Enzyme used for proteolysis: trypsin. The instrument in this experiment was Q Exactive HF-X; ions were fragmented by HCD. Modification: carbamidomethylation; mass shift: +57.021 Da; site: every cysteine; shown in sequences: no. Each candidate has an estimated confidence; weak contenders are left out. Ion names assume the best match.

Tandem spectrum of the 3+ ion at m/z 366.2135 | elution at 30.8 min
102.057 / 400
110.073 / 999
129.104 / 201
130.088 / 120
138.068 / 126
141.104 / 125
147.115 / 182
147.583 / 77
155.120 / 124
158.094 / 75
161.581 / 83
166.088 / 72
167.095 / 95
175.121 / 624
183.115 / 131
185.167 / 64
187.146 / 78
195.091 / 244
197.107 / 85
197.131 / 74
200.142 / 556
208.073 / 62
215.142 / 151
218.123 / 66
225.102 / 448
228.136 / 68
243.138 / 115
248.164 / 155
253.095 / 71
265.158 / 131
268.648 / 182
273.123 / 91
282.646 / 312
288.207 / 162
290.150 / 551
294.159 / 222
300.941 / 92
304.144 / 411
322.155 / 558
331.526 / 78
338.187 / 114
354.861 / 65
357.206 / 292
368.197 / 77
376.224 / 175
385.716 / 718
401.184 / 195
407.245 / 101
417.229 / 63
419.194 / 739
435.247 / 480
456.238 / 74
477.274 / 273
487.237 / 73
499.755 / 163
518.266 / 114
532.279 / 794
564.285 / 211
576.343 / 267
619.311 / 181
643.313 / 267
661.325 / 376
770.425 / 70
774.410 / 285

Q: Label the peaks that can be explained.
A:
147.115	y1
248.164	y2
376.224	y4
477.274	y5
576.343	y6
357.206	y7++
770.425	y8
385.716	y8++
435.247	y9++
228.136	b2
129.104	y1-H2O
130.088	y1-NH3
200.142	a2
294.159	internal-VGH
338.187	internal-HVT
407.245	internal-LVGH
110.073	imm. H

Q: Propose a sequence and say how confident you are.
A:
- NLVGHVTGATK (99%)

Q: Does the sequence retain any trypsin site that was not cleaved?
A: No missed sites.

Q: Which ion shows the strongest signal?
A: The signal at m/z 110.073 is annotated imm. H: the immonium ion of histidine.

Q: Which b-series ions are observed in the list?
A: b2.